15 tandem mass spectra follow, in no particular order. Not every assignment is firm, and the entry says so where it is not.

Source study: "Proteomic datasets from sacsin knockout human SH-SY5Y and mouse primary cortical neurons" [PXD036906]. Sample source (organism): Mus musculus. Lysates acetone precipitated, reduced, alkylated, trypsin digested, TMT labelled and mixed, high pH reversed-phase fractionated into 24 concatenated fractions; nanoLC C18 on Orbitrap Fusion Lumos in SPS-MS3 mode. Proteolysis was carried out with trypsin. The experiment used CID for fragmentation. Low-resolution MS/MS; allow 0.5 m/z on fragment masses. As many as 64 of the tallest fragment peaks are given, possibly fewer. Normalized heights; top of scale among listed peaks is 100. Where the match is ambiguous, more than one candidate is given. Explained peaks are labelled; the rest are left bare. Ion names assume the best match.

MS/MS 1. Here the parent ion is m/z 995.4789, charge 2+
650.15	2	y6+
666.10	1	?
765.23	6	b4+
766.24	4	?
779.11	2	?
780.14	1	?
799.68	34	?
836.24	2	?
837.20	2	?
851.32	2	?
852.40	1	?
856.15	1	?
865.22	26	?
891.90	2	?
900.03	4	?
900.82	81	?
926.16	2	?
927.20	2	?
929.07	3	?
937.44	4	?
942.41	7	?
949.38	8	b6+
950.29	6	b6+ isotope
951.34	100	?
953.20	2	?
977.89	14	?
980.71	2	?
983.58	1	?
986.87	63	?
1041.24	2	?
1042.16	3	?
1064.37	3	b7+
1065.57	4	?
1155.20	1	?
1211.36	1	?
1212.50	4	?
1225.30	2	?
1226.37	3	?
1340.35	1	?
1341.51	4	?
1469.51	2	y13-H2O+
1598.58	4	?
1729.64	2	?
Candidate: [+229.1629]-LC[+57.0215]YVALDFEQEMATA (0.95)
PTMs: a TMT 6/10/11-plex tag on the N-terminus and carbamidomethylation on C2
Observed mass: 1988.943 Da
Termini: one end was not made by the enzyme

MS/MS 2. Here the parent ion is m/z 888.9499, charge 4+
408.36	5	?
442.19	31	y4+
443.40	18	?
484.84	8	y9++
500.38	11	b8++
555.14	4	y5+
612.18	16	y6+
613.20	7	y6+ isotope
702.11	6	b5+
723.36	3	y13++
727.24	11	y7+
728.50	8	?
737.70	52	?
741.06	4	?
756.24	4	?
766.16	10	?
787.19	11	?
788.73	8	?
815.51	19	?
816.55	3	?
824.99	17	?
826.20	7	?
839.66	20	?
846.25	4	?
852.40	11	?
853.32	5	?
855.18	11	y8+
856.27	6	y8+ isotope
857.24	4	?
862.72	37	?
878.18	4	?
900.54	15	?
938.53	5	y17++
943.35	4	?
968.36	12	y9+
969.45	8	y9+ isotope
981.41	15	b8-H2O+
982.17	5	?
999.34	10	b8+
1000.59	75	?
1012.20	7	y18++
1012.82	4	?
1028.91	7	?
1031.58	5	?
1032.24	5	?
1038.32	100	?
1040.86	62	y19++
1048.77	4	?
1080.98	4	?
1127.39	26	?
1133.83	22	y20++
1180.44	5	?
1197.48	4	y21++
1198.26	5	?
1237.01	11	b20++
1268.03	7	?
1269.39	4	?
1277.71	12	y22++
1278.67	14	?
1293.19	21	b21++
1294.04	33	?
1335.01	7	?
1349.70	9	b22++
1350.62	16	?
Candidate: [+229.1629]-ETGANLAIC[+57.0215]QWGFDDEANHLLLQN[+0.9840]GLPAVR (0.95)
PTMs: a TMT 6/10/11-plex tag on the N-terminus, carbamidomethylation on C9 and deamidation on N24
Source protein: T-complex protein 1 subunit epsilon (Cct5, P80316)
Observed mass: 3551.770 Da

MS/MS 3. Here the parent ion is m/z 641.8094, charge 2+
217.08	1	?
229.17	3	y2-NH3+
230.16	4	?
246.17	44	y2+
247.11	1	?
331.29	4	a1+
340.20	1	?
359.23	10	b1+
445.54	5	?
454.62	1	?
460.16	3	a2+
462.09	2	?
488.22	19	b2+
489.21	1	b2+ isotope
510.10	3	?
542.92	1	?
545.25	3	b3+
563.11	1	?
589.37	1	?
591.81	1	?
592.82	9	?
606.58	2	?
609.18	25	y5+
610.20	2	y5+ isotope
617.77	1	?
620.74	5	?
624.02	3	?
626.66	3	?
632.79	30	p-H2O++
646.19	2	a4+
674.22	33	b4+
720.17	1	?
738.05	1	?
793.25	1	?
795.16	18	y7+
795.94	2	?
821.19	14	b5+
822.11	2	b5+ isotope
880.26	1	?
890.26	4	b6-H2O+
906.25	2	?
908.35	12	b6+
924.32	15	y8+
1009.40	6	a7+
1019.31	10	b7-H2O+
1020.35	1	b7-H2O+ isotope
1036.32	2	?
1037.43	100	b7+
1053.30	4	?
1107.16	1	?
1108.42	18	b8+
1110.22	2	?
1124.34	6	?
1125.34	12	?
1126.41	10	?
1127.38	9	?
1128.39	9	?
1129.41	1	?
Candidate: [+229.1629]-EEGEFSEAR (0.99)
PTMs: a TMT 6/10/11-plex tag on the N-terminus
Observed mass: 1281.604 Da
Termini: one end was not made by the enzyme

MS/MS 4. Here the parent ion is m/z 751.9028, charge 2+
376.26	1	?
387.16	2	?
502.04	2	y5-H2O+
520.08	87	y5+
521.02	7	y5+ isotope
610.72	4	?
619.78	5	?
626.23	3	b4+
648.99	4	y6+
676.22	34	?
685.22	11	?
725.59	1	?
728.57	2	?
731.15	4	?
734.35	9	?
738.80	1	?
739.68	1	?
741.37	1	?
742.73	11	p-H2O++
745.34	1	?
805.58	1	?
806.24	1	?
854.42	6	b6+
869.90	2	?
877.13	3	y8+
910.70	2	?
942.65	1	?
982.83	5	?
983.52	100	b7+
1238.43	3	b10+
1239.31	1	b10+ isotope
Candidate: [+229.1629]-AILVDLEPGTMD (0.90)
PTMs: a TMT 6/10/11-plex tag on the N-terminus
Observed mass: 1501.791 Da
Termini: one end was not made by the enzyme

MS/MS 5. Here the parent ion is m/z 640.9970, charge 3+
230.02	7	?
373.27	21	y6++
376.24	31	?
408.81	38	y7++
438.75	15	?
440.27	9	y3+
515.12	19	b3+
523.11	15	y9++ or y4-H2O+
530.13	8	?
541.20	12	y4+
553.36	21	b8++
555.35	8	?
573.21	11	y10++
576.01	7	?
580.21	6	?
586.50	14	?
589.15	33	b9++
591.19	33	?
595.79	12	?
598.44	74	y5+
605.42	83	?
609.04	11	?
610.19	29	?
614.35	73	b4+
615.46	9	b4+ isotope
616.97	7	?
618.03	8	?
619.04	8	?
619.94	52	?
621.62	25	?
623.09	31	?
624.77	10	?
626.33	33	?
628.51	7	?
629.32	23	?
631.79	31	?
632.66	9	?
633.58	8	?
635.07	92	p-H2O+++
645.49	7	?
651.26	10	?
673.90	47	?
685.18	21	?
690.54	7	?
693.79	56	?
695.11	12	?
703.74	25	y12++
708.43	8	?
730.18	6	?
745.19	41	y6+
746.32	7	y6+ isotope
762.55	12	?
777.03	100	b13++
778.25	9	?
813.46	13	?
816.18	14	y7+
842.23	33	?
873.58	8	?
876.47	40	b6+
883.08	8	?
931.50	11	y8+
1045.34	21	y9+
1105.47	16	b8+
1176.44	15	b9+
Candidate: [+229.1629]-LGDVYVNDAFGTAH[+57.0215]R (0.70); alternatively none of these (0.30)
Observed mass: 1919.969 Da

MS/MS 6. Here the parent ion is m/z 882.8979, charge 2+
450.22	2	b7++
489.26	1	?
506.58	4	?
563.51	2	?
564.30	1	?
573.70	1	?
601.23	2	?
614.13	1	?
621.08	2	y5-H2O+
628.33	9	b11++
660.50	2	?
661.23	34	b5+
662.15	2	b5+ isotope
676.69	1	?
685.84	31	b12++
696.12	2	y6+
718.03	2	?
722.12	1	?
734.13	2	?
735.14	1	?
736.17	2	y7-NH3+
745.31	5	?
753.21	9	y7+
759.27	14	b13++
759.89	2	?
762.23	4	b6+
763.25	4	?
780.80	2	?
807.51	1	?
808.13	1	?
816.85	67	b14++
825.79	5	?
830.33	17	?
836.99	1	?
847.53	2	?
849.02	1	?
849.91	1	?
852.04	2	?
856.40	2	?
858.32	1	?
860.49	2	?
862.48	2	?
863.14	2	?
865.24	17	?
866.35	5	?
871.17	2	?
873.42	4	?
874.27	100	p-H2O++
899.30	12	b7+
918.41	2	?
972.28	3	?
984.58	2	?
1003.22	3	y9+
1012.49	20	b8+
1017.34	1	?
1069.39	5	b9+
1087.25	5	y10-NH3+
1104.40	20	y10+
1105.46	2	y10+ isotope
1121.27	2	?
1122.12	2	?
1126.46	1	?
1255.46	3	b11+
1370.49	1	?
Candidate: [+229.1629]-STAGDTHLGGEDFDN (0.99)
PTMs: a TMT 6/10/11-plex tag on the N-terminus
Observed mass: 1763.781 Da
Termini: one end was not made by the enzyme

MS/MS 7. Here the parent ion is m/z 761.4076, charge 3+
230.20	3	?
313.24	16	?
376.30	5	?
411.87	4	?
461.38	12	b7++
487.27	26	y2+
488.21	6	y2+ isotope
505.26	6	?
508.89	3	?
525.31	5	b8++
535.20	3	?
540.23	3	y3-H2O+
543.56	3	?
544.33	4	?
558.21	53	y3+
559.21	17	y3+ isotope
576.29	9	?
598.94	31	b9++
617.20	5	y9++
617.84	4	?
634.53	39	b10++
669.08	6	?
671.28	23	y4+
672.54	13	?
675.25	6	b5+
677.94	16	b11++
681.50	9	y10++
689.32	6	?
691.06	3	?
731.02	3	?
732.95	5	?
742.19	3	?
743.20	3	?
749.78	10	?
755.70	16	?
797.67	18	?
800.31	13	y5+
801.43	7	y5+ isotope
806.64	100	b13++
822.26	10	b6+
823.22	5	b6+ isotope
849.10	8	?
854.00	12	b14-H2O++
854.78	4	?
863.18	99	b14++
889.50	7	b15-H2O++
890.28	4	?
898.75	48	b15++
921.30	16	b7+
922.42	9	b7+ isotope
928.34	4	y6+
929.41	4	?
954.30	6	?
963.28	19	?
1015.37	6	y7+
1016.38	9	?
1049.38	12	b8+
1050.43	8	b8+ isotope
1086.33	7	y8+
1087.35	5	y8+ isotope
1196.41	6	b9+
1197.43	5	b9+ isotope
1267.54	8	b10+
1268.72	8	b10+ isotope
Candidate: [+229.1629]-STGEAFVQFASQEIAE[-18.0106]K[+229.1629] (0.55); alternatively [+229.1629]-STGEAFVQFAS[-18.0106]QEIAEK[+229.1629] (0.20); alternatively [+229.1629]-STGEAFVQFASQE[-18.0106]IAEK[+229.1629] (0.15); alternatively none of these (0.10)
Observed mass: 2281.201 Da

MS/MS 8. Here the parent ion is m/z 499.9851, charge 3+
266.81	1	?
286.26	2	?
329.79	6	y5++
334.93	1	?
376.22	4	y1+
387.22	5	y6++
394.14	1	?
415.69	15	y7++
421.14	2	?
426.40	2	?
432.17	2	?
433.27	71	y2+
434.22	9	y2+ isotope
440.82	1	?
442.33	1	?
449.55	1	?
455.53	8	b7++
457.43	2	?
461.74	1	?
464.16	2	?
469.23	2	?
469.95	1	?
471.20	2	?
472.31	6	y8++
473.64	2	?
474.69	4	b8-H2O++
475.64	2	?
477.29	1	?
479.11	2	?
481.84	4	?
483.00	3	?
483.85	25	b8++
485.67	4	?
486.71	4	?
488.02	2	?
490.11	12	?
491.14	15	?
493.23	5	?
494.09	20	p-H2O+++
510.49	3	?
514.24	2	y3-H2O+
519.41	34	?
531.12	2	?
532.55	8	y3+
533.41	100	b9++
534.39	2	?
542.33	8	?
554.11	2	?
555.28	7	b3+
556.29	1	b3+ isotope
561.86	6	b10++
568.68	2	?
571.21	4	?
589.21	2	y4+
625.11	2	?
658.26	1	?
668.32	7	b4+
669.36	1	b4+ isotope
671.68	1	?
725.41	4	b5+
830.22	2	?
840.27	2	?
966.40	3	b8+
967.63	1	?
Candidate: [+229.1629]-VIILGDS[-18.0106]GVGK[+229.1629] (0.80); alternatively none of these (0.20)
Observed mass: 1496.933 Da

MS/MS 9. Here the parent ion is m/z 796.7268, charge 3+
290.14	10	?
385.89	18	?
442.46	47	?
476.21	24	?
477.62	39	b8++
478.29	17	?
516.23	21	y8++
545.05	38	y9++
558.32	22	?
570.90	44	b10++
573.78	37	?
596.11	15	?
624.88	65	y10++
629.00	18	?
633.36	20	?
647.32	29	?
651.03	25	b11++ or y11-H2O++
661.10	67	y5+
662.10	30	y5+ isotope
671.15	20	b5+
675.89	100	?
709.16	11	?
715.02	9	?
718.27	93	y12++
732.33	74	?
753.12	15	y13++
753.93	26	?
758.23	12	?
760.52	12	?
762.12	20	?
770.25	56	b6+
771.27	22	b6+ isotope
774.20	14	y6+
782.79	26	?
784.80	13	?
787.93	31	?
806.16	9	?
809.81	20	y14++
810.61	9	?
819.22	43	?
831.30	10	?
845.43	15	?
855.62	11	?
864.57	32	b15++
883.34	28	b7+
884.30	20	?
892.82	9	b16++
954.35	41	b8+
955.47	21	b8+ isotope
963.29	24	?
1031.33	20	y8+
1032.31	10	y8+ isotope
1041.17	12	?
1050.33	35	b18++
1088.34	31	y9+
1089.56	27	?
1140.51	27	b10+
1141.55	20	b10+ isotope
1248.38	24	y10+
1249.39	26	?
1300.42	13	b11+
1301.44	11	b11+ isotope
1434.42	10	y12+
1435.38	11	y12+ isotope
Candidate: [+229.1629]-DVGGIVLAN[+0.9840]AC[+57.0215]GPC[+57.0215]IGQWDR (0.90)
PTMs: a TMT 6/10/11-plex tag on the N-terminus, deamidation on N9, carbamidomethylation on C11 and carbamidomethylation on C14
Source protein: Aconitate hydratase, mitochondrial (Aco2, Q99KI0)
Observed mass: 2387.159 Da

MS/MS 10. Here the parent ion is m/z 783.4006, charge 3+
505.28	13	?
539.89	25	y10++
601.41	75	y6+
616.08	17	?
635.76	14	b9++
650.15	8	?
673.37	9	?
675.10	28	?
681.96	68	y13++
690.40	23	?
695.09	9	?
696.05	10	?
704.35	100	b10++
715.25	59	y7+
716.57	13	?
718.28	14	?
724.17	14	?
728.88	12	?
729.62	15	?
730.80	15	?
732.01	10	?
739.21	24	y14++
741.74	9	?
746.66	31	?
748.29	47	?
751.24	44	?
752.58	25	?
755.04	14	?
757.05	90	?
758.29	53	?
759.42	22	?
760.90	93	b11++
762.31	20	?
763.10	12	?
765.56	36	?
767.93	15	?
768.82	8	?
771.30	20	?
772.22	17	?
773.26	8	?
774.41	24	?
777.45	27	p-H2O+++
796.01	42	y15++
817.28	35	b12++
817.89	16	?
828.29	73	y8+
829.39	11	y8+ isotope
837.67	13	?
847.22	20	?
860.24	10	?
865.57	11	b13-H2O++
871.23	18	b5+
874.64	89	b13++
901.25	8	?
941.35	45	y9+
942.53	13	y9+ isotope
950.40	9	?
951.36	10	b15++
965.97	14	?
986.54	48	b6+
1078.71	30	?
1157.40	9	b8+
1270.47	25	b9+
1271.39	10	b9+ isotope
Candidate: [+229.1629]-YSYDLN[+0.9840]GNLHLLNPGNSAR (0.98)
PTMs: a TMT 6/10/11-plex tag on the N-terminus and deamidation on N6
Source protein: Teneurin-2 (Tenm2, Q9WTS5)
Observed mass: 2347.180 Da

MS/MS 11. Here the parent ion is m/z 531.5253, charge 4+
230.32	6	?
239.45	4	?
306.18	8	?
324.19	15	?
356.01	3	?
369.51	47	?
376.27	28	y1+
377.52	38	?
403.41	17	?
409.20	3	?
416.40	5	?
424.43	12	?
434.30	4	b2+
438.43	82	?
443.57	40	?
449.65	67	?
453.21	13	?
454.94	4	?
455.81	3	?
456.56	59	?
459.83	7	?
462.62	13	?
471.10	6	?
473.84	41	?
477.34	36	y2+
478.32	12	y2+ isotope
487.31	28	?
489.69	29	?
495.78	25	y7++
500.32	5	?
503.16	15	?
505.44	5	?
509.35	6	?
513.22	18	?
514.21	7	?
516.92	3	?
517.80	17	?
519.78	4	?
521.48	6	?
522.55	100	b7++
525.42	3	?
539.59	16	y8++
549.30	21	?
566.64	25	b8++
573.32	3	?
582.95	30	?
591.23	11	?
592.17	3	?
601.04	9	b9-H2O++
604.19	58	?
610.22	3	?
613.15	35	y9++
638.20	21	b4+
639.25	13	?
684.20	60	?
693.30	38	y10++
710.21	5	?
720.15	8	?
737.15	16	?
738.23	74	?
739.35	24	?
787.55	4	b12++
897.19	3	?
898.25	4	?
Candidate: [+229.1629]-GFGFVC[+57.0215]FSSPEEATK[+229.1629] isolated at M+2 (0.99)
PTMs: a TMT 6/10/11-plex tag on the N-terminus, carbamidomethylation on C6 and a TMT 6/10/11-plex tag on K15
Observed mass: 2122.072 Da (M+2 peak)

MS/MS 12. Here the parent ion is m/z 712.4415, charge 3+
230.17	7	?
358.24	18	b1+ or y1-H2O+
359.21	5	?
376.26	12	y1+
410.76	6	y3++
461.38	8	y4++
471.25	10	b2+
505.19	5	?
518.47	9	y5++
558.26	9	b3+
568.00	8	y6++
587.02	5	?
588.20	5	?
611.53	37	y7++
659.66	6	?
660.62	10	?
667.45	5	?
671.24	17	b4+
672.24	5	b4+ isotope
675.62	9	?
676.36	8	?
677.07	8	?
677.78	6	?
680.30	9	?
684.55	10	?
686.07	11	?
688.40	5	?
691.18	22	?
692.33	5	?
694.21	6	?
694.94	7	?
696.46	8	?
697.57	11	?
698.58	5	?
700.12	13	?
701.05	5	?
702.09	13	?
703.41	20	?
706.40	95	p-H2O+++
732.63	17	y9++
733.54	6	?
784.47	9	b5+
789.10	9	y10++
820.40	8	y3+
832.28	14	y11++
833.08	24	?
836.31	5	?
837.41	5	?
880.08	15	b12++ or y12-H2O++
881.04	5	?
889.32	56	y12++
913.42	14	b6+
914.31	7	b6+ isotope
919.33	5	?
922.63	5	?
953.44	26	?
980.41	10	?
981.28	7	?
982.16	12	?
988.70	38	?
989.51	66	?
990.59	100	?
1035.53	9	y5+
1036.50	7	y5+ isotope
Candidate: [+229.1629]-QISILESVNTSK[+229.1629]K[+229.1629] isolated at M+1 (0.99)
PTMs: a TMT 6/10/11-plex tag on the N-terminus, a TMT 6/10/11-plex tag on K12 and a TMT 6/10/11-plex tag on K13
Source protein: E3 UFM1-protein ligase 1 (Ufl1, Q8CCJ3)
Observed mass: 2134.303 Da (M+1 peak)

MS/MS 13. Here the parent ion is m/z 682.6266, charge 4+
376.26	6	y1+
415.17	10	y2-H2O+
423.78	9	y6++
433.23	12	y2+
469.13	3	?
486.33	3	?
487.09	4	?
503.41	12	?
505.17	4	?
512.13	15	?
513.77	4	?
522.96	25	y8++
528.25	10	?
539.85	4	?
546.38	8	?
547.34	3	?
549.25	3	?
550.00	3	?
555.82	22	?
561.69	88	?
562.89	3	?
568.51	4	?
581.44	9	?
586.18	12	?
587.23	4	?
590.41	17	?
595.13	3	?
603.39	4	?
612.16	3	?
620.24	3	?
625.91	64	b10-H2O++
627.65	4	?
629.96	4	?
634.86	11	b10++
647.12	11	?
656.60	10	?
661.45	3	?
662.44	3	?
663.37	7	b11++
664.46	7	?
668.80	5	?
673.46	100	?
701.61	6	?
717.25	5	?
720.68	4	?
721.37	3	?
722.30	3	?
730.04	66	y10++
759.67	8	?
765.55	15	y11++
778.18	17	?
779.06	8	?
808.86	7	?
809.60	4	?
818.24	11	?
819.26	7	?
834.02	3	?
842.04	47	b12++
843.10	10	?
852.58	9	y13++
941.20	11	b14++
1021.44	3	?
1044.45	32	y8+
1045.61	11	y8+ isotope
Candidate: [+229.1629]-TEDAYTISSAGK[+229.1629]PTPSTQGK[+229.1629] isolated at M+1 (0.99)
PTMs: a TMT 6/10/11-plex tag on the N-terminus, a TMT 6/10/11-plex tag on K12 and a TMT 6/10/11-plex tag on K20
Observed mass: 2726.477 Da (M+1 peak)

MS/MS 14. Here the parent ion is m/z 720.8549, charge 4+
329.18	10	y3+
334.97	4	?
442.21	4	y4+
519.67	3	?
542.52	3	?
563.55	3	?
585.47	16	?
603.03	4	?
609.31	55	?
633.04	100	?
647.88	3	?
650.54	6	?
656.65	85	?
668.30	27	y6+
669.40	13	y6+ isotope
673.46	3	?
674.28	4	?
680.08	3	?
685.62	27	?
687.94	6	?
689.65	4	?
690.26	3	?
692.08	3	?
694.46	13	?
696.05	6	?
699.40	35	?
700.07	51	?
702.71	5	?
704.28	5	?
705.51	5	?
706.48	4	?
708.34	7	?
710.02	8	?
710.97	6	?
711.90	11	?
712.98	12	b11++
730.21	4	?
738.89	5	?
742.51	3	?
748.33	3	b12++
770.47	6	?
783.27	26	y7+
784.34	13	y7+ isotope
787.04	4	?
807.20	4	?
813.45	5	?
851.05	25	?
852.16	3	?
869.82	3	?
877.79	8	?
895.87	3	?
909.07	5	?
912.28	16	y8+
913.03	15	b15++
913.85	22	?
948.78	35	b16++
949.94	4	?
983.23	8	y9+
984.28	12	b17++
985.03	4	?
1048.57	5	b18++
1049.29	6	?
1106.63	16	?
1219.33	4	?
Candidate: [+229.1629]-SPEAPGRLEEEAEEAAAEDPEIGPR isolated at M+2 (0.99)
PTMs: a TMT 6/10/11-plex tag on the N-terminus
Source protein: Arf-GAP with GTPase, ANK repeat and PH domain-containing protein 1 (Agap1, E9Q3K3)
Observed mass: 2879.390 Da (M+2 peak)

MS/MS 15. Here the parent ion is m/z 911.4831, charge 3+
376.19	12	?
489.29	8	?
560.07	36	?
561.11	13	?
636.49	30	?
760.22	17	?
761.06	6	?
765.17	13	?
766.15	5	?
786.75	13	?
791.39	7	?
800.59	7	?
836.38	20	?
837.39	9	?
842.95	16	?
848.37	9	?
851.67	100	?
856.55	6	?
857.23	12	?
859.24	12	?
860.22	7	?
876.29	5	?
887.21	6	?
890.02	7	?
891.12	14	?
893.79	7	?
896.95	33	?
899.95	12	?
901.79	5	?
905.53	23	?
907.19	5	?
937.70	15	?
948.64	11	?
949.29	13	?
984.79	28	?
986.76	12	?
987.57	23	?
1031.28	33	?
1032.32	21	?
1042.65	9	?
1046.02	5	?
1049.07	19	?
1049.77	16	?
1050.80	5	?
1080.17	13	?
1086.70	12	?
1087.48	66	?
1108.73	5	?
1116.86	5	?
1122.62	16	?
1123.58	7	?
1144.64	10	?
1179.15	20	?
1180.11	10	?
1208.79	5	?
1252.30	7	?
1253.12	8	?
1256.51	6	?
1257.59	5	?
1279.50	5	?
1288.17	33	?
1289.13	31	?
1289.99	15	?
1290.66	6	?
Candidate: unassigned
Observed mass: 2731.427 Da